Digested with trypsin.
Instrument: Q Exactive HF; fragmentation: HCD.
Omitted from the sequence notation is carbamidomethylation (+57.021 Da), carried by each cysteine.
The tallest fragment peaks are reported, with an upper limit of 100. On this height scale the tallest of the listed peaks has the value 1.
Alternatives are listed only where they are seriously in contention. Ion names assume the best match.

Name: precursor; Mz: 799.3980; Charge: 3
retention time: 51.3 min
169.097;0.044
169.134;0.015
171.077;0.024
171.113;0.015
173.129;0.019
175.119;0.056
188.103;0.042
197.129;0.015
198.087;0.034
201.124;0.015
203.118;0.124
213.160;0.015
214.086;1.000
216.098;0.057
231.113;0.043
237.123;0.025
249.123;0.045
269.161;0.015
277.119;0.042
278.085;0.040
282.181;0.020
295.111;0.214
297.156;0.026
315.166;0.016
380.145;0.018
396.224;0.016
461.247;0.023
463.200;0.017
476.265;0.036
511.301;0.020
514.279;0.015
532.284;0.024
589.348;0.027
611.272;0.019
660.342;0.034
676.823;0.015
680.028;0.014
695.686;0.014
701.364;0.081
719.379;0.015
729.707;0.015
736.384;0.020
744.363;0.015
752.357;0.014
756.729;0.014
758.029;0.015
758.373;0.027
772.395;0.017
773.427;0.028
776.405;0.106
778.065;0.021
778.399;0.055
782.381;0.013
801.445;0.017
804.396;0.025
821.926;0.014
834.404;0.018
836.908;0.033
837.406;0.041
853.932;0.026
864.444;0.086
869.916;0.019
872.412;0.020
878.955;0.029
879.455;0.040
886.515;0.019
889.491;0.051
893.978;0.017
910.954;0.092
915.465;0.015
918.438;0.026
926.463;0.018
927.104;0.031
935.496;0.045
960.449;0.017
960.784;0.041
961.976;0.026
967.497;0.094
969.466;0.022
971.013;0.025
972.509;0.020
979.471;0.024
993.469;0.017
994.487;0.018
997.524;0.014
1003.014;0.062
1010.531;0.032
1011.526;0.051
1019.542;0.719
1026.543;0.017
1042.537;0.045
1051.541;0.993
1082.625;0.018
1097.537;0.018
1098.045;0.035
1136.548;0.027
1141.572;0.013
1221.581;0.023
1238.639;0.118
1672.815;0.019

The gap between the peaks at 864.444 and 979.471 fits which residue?
The spacing of 115.027 matches aspartate (D), whose residue mass is 115.027.

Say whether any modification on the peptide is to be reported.
Yes. Reportable: oxidation on M2 and oxidation on M15.

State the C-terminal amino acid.
R, that is, arginine.

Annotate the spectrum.
175.119 y1 +R; 476.265 y4 +GML; 589.348 y5 +I; 736.384 y6 +M(ox); 864.444 y7 +Q; 979.471 y8 +D; 804.396 y13 2+; 853.932 y14 2+ +V; 910.954 y15 2+ +N; 967.497 y16 2+ +L; 1003.014 y17 2+ +A; 1051.541 y18 2+ +P; 701.364 y18 3+; 295.111 b2 +FM(ox); 463.200 b4 +PA; 772.395 y13-CH4SO 2+; 878.955 y15-CH4SO 2+; 935.496 y16-CH4SO 2+; 971.013 y17-CH4SO 2+; 1019.542 y18-CH4SO 2+; 1042.537 y18-H2O 2+; 231.113 b2-CH4SO; 778.065 p-CH4SO 3+; 282.181 int. PAL; 297.156 int. NVT-H2O; 315.166 int. NVT; 396.224 int. PALN; 778.399 p-CH4SO 3+ 13C; 879.455 y15-CH4SO 2+ 13C

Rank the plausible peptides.
FM(ox)PALNVTREEIDQM(ox)IGMLR (confidence 99%)